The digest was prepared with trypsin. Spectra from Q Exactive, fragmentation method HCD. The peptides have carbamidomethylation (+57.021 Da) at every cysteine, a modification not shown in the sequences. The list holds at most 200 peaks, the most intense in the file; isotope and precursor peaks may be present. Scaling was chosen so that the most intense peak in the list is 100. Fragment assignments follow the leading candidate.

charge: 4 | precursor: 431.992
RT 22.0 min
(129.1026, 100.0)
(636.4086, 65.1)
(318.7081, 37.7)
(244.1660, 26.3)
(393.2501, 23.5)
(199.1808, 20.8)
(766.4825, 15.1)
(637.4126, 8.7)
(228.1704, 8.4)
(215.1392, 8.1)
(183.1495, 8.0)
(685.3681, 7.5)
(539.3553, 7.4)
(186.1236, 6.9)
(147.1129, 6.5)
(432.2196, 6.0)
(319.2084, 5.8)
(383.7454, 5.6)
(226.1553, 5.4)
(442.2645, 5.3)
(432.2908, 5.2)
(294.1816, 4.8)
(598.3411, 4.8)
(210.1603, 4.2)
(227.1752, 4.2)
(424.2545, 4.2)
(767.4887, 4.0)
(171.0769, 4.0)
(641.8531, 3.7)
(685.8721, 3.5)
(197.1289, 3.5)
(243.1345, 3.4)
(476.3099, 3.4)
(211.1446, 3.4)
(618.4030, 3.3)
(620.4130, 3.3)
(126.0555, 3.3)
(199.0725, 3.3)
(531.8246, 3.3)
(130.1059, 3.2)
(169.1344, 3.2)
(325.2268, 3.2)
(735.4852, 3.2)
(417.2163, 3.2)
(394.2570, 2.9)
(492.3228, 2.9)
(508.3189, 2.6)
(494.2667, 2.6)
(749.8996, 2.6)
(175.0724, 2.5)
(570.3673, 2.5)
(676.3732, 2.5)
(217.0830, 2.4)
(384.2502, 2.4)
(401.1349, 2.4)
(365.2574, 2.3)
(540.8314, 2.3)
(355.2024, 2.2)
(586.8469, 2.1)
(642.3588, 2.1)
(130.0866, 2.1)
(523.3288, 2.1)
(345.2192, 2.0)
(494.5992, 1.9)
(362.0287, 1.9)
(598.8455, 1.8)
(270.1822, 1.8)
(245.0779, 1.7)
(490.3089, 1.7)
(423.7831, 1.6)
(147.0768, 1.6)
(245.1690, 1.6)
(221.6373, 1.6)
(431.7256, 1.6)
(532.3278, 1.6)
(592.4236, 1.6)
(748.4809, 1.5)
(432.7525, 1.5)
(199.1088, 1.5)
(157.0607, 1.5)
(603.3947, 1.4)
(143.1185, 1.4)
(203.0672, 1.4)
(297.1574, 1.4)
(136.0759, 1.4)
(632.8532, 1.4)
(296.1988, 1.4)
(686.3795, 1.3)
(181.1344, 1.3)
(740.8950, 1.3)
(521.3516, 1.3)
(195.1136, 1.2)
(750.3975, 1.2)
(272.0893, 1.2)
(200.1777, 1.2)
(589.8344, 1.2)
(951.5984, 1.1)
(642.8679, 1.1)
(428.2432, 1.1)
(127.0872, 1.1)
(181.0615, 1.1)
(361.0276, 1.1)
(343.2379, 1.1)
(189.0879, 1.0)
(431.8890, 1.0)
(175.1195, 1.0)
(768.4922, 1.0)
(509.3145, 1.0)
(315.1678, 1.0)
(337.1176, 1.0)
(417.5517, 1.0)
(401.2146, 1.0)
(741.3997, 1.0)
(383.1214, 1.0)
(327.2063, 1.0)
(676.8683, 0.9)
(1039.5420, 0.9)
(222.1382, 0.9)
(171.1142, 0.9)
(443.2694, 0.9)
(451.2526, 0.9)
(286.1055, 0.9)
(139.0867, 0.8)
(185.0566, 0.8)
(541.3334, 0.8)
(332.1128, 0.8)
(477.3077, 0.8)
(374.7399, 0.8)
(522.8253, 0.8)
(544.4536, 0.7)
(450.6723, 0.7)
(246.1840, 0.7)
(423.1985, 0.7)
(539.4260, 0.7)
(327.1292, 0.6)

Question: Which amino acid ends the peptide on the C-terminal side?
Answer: Lysine (K)

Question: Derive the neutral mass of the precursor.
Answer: Subtract 1.00728 from the m/z and multiply the result by 4: 1723.939 Da.

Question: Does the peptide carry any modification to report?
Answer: Nope.

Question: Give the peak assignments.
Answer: 129.1026 = y1-H2O; 130.0866 = y1-NH3; 130.1059 = y1-H2O 13C; 147.1129 = y1; 199.1808 = a2; 221.6373 = y4++; 222.1382 = y4++ 13C; 226.1553 = y2-H2O; 227.1752 = b2; 244.1660 = y2; 245.1690 = y2 13C; 297.1574 = EGK-H2O internal; 315.1678 = EGK internal; 325.2268 = KPV internal; 327.2063 = y3-H2O; 345.2192 = y3; 374.7399 = y7-H2O++; 383.7454 = y7++; 384.2502 = y7++ 13C; 424.2545 = y4-H2O; 428.2432 = y12+++; 442.2645 = y4; 443.2694 = y4 13C; 476.3099 = y9++; 523.3288 = PVKPT internal; 531.8246 = y10-H2O++; 532.3278 = y10-H2O++ 13C; 540.8314 = y10++; 541.3334 = y10++ 13C; 570.3673 = y5; 589.8344 = y11-NH3++; 598.3411 = y11++; 598.8455 = y11++ 13C; 632.8532 = y12-H2O++; 641.8531 = y12++; 642.3588 = y12++ 13C; 676.3732 = y13-H2O++; 685.3681 = y13++; 685.8721 = y13++ 13C; 686.3795 = y13++ 13C2; 740.8950 = y14-H2O++; 741.3997 = y14-H2O++ 13C; 748.4809 = y7-H2O; 749.8996 = y14++; 750.3975 = y14++ 13C; 766.4825 = y7; 767.4887 = y7 13C; 768.4922 = y7 13C2; 951.5984 = y9

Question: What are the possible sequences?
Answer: LLESSDEGKPVKPTPK, probability 99%

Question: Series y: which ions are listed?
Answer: y1, y2, y3, y4, y5, y7, y9, y10, y11, y12, y13 and y14.

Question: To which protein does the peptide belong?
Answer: Calpastatin (CAST, A0A8V0YDK0, Gallus gallus), residues 672 to 687 (shared; other genes: 1).

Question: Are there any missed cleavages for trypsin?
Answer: Missed sites: 0.

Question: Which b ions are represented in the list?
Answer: b2.